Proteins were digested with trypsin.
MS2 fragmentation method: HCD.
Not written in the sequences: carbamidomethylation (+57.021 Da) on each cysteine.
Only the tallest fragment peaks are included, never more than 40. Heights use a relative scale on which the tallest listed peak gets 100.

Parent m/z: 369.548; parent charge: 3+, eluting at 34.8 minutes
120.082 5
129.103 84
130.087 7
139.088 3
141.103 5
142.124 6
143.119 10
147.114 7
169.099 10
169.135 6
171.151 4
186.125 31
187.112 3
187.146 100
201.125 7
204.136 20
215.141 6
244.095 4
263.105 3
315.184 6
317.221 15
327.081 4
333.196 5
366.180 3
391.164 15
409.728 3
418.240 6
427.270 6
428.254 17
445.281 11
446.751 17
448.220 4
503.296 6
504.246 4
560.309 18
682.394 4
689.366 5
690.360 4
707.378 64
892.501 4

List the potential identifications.
* TLGKFDQLGK	0.99

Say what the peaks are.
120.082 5 immonium F
129.103 84 y1-H2O
130.087 7 y1-NH3
139.088 3 unknown
141.103 5 unknown
142.124 6 unknown
143.119 10 unknown
147.114 7 y1
169.099 10 unknown
169.135 6 unknown
171.151 4 unknown
186.125 31 y2-H2O
187.112 3 y2-NH3
187.146 100 a2
201.125 7 unknown
204.136 20 y2
215.141 6 b2
244.095 4 internal DQ
263.105 3 internal FD
315.184 6 unknown
317.221 15 y3
327.081 4 unknown
333.196 5 internal GKF
366.180 3 unknown
391.164 15 internal FDQ
409.728 3 y7-NH3 2+
418.240 6 y7 2+
427.270 6 y4-H2O
428.254 17 y4-NH3
445.281 11 y4
446.751 17 y8 2+
448.220 4 internal GKFD
503.296 6 y9 2+
504.246 4 internal FDQL
560.309 18 y5
682.394 4 unknown
689.366 5 y6-H2O
690.360 4 unknown
707.378 64 y6
892.501 4 y8

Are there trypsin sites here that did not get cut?
Count: 1. Location: after K4.